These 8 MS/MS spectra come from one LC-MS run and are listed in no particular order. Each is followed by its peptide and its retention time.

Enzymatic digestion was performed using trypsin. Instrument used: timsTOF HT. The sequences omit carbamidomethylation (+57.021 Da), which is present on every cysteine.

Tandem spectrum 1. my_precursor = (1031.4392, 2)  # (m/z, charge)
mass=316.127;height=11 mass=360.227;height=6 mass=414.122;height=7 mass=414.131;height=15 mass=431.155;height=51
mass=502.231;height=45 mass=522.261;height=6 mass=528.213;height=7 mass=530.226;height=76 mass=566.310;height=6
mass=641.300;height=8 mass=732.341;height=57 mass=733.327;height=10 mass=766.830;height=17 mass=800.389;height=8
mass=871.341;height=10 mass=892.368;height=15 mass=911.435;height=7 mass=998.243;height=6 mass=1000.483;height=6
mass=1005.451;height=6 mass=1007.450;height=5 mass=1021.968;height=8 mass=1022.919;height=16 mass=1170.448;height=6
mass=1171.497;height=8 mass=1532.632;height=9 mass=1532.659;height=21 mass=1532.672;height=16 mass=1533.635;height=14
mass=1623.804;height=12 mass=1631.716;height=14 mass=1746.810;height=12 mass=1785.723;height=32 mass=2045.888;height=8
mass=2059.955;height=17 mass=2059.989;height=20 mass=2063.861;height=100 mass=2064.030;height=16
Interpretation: WEDVPEDWLCPDCGVGK (prob. 0.99)
Annotated peaks: y4+ at 360.227, y7+ +PDC at 732.341, y8+ +C at 892.368, y9+ +L at 1005.451, y13+ at 1532.659, y13++ at 766.830, y14+ +V at 1631.716, b2+ +WE at 316.127, b3+ +D at 431.155, b4+ +V at 530.226, b7+ +PED at 871.341, a4+ at 502.231, parent-NH3++ at 1022.919, PEDW internal at 528.213
tR = 79.1 min

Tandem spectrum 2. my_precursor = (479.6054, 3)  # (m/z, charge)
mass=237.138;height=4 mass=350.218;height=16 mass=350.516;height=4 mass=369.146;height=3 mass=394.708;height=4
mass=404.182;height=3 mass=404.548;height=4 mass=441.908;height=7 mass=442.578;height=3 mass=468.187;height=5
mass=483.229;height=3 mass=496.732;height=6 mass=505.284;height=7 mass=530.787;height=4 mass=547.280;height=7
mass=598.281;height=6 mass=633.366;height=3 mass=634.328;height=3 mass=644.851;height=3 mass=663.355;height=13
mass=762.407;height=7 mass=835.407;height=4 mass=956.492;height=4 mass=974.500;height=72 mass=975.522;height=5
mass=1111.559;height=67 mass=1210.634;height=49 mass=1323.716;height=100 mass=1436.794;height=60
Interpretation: ILVHPDKEQVMK (prob. 0.99)
Annotated peaks: y4+ at 505.284, y5+ +E at 634.328, y6+ +K at 762.407, y8+ +PD at 974.500, y9+ +H at 1111.559, y10+ +V at 1210.634, y11+ +L at 1323.716, y11+++ at 441.908, b9++ at 530.787, y8-H2O+ at 956.492, y9-H2O++ at 547.280, parent+ at 1436.794, VH internal at 237.138, LVH internal at 350.218, PDKEQ internal at 598.281
tR = 38.9 min

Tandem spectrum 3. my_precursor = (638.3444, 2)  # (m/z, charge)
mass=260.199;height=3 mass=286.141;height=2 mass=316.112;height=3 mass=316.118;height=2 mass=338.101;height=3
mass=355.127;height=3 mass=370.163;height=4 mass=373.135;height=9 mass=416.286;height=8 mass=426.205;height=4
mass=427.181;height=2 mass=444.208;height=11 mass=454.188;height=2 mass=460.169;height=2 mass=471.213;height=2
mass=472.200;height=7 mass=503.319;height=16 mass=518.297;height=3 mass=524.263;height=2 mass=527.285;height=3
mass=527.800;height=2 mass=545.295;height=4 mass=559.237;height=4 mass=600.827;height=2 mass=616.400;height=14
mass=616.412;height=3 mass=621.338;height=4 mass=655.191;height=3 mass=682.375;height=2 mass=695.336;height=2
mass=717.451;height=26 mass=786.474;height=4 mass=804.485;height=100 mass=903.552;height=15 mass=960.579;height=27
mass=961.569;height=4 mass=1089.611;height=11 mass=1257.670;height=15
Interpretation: GEEGVSTLSGVIK (prob. 0.99)
Annotated peaks: y2+ +IK at 260.199, y4+ +GV at 416.286, y5+ +S at 503.319, y6+ +L at 616.400, y7+ +T at 717.451, y8+ +S at 804.485, y9+ +V at 903.552, y10+ +G at 960.579, y11+ +E at 1089.611, b3+ +GEE at 316.112, b4+ +G at 373.135, b5+ +V at 472.200, b6+ +S at 559.237, y8-H2O+ at 786.474, y12-H2O++ at 600.827, b4-H2O+ at 355.127, b5-H2O+ at 454.188, a5+ at 444.208, EGV internal at 286.141
tR = 56.9 min

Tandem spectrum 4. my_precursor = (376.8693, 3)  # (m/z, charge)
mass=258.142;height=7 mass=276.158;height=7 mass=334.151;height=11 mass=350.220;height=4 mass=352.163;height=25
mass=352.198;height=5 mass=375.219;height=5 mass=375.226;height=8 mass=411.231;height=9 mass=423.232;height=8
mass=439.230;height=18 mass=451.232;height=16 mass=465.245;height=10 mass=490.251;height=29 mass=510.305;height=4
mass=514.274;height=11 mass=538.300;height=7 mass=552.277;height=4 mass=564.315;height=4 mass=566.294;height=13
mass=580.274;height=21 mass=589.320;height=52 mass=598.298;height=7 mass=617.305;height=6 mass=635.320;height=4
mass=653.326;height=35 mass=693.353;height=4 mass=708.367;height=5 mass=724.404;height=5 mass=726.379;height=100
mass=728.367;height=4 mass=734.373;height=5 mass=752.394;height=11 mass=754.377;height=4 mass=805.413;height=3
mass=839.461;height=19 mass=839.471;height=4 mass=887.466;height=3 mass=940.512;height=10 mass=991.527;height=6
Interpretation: TSTIHVDVEK (prob. 0.99)
Annotated peaks: y2+ +EK at 276.158, y3+ +V at 375.226, y4+ +D at 490.251, y5+ +V at 589.320, y6+ +H at 726.379, y7+ +I at 839.461, y8+ +T at 940.512, y9++ +S at 514.274, b7+ at 754.377, y2-H2O+ at 258.142, y6-H2O+ at 708.367, y7-H2O++ at 411.231, IHV internal at 350.220, HVD internal at 352.163, TIH internal at 352.198, STIH internal at 439.230, HVDV internal at 451.232, IHVD internal at 465.245
tR = 36.3 min

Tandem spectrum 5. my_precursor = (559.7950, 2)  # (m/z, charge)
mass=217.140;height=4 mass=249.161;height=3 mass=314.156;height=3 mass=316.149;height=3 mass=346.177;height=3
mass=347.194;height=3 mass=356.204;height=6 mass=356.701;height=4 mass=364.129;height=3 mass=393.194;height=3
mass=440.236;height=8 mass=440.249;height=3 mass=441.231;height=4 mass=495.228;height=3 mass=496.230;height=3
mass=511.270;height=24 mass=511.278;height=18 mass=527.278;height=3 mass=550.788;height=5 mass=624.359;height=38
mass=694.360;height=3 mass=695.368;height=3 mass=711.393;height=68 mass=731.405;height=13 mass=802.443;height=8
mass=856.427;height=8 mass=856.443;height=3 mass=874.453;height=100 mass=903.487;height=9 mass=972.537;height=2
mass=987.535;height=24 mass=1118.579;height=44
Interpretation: MLYSLAQHR (prob. 0.99)
Annotated peaks: y3+ +QHR at 440.236, y4+ +A at 511.270, y5+ +L at 624.359, y6+ +S at 711.393, y6++ at 356.204, y7+ +Y at 874.453, y8+ +L at 987.535, b4+ at 495.228, y6-NH3+ at 694.360, y6-H2O++ at 347.194, y7-H2O+ at 856.443, a2+ at 217.140, parent-H2O++ at 550.788, parent+ at 1118.579
tR = 43.9 min

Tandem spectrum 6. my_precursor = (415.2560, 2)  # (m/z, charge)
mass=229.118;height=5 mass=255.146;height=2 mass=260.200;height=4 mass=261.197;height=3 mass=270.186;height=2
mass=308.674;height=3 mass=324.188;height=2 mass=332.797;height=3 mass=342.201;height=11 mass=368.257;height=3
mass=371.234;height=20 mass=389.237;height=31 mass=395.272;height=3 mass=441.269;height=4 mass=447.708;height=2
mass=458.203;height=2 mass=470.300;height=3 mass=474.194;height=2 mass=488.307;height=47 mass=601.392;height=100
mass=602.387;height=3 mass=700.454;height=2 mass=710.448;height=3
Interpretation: EVLVELK (prob. 0.99)
Annotated peaks: y2+ +LK at 260.200, y3+ +E at 389.237, y4+ +V at 488.307, y5+ +L at 601.392, y6+ +V at 700.454, b2+ +EV at 229.118, b3+ +L at 342.201, b4+ +V at 441.269, y3-H2O+ at 371.234, y4-H2O+ at 470.300, b3-H2O+ at 324.188
tR = 53.1 min

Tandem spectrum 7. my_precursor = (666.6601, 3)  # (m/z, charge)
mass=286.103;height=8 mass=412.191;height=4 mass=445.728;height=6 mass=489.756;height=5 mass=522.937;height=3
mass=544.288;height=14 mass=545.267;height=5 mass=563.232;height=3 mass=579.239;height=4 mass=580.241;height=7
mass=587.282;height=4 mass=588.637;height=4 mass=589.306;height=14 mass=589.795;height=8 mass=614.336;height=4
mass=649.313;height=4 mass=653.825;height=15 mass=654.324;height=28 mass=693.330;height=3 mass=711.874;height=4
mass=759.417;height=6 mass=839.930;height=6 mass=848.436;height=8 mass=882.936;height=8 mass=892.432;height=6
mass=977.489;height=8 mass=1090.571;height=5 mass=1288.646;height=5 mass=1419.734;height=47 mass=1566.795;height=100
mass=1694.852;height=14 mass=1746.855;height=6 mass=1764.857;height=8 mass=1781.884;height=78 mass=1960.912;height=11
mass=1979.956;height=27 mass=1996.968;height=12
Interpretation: DTSQFLESLSMSKPNTGR (prob. 0.99)
Annotated peaks: y5+ at 544.288, y7+ +SK at 759.417, y8++ +M at 445.728, y9+ +S at 977.489, y10+ +L at 1090.571, y11++ +S at 589.306, y12++ +E at 653.825, y13+ +L at 1419.734, y14+ +F at 1566.795, y15+ +Q at 1694.852, y16+ +S at 1781.884, b5+ at 579.239, y12-H2O+ at 1288.646, y16-NH3+ at 1764.857, y16-NH3++ at 882.936, b3-H2O+ at 286.103
tR = 69.9 min

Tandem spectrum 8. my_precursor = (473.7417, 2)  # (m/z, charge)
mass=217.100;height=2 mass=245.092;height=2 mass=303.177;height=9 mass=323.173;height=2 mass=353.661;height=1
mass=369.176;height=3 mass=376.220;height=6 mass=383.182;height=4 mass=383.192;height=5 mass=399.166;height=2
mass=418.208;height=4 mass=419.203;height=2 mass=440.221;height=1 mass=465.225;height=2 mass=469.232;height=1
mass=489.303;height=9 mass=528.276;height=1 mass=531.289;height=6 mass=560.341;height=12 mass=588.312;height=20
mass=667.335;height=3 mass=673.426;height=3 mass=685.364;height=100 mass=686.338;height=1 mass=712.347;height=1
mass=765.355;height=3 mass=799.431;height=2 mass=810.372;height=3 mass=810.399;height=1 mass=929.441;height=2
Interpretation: FNPGLDQR (prob. 0.99)
Annotated peaks: y2+ +QR at 303.177, y3+ +D at 418.208, y4+ +L at 531.289, y5+ +G at 588.312, y6+ +P at 685.364, b2-NH3+ at 245.092, b4-NH3+ at 399.166, parent-NH3++ at 465.225, PGLD internal at 383.192
tR = 38.7 min